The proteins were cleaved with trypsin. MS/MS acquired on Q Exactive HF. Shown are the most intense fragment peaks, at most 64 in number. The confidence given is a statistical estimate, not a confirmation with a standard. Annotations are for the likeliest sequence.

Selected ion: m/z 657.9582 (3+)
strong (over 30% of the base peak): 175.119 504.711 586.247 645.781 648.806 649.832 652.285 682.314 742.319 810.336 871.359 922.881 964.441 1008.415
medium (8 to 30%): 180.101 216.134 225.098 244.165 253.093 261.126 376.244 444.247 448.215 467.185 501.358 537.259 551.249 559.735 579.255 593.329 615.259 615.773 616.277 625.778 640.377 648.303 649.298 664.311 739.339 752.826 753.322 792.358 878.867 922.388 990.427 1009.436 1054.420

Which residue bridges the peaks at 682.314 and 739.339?
Gap: 57.025 | Match: glycine (G) | Residue mass: 57.021

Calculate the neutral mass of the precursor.
Computed: 1970.853 Da. Method: (m/z − 1.00728) × 3.

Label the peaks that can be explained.
mz,ion
645.78,y11(2+)
871.36,y7
742.32,y6
175.12,y1
810.34,y14(2+)
586.25,y15(3+)
504.71,y8(2+)
682.31,b6
652.29,prec-NH3(3+)
964.44,b9
1008.42,y8
579.26,y5
922.39,y16(2+)
753.32,y13(2+) isotope
467.19,internal HDVD
752.83,y13(2+)
616.28,b11(2+) isotope
615.26,y16(3+)
448.22,y4
739.34,b7
878.87,y15(2+)
615.77,b11(2+)
551.25,b10(2+)
559.74,y9-H2O(2+)
225.10,internal SH
253.09,internal HD
664.31,b6-H2O
216.13,b2

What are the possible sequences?
KSHDVDGPQHEYMTGDR - firm